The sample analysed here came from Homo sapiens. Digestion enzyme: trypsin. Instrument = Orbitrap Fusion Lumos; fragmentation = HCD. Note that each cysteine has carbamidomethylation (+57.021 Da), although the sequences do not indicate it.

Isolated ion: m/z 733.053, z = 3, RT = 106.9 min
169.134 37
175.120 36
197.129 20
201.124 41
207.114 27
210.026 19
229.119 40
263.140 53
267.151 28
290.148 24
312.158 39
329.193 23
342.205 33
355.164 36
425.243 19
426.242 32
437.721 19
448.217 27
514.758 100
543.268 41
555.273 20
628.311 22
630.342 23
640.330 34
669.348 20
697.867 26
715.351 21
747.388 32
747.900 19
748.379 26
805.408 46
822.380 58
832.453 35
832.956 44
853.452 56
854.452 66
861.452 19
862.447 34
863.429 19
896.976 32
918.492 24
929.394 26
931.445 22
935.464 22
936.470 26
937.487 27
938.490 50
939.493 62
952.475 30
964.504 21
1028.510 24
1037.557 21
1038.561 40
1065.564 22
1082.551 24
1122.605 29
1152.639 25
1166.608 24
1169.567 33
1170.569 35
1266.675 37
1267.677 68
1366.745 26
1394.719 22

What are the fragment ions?
175.120 (y1) | 290.148 (y2) | 555.273 (y4) | 697.867 (y11(2+)) | 747.388 (y12(2+)) | 805.408 (y6) | 832.453 (y14(2+)) | 832.956 (y14(2+)+i) | 896.976 (y15(2+)) | 918.492 (y7) | 1065.564 (y8) | 1166.608 (y9) | 1394.719 (y11)

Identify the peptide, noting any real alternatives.
#1 LGSFEGLVN[Deamidated]LTFIHLQHN[Deamidated]R (fairly confident, 95%)

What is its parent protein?
Lumican (LUM, P51884), residues 152 to 170.

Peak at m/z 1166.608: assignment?
m/z 1166.608 represents y9, namely the last 9 residues (TFIHLQHNR), charge 1+.

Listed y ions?
y1, y2, y4, y6, y7, y8, y9, y11, y12, y14 and y15.